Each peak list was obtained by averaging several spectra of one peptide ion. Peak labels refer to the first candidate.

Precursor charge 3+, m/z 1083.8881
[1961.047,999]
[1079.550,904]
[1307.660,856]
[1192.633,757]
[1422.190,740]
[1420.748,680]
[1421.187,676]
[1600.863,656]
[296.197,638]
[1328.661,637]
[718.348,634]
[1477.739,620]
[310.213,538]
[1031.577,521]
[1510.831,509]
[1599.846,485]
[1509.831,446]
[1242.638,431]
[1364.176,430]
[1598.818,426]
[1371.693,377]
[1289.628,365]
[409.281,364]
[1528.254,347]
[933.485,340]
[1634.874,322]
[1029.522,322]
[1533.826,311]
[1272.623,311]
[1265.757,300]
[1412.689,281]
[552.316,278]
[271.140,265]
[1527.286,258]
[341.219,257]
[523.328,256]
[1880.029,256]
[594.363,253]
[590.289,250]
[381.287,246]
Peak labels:
y5: 590.289
y6 +Q: 718.348
y9 +FTI: 1079.550
y10 +L: 1192.633
y11 +D: 1307.660
y12 +L: 1420.748
y13 +L: 1533.826
y14 +T: 1634.874
y17 +PTQ: 1961.047
y22++: 1242.638
y24++ +GD: 1328.661
y25++ +A: 1364.176
y26++ +N: 1421.187
y27++ +L: 1477.739
y28++ +V: 1527.286
b3 +VPV: 296.197
b4 +L: 409.281
b5 +N: 523.328
b6 +A: 594.363
b13: 1289.628
b20++: 1029.522
y26-NH3++: 1412.689
a4: 381.287
internal PVL: 310.213
internal PVLNAG: 552.316
Plausible peptides:
1) VPVLNAGDGSNQHPTQTLLDLFTIQETQGR, probability 99%
Modified residues: none; Elemental formula: C140H225N41O48; Explained intensity: 66%; Bond coverage: 15 of 29; Source protein: Aspartate carbamoyltransferase catalytic subunit (pyrB, P0A786); Organism: Escherichia coli

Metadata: Source organism: Escherichia coli. Fragmentation = HCD.